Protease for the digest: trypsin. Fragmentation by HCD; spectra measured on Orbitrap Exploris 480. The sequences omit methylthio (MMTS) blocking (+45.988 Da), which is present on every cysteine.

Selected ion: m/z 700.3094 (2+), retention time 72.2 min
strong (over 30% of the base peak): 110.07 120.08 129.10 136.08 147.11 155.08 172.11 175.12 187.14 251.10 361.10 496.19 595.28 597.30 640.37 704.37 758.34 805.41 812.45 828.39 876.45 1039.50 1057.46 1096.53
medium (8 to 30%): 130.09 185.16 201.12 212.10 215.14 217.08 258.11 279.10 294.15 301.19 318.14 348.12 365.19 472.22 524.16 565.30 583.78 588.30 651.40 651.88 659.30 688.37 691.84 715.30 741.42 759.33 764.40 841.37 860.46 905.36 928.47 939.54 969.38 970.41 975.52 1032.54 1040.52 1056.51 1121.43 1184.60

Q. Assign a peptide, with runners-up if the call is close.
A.
  CGPGYATPLEAM(+15.99)K [99%]

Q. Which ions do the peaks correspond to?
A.
147.11: y1
294.15: y2
365.19: y3
704.37: y6
805.41: y7
876.45: y8
1096.53: y10
597.30: y11^2
361.10: b4
524.16: b5
129.10: y1-H2O
130.09: y1-NH3
301.19: y3-CH4SO
640.37: y6-CH4SO
741.42: y7-CH4SO
812.45: y8-CH4SO
975.52: y9-CH4SO
1032.54: y10-CH4SO
565.30: y11-CH4SO^2
212.10: int GPG
318.14: int PGY
348.12: int EAM(+15.99)
136.08: imm(Y)

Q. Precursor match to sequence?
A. Calculated m/z 700.3064 implies an error of +4.3 ppm.

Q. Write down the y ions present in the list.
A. y1, y2, y3, y6, y7, y8, y10 and y11.

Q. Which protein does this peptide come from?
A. Methanethiol oxidase (Selenbp1, Q8VIF7), residues 8 to 20.

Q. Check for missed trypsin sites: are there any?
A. Count: 0.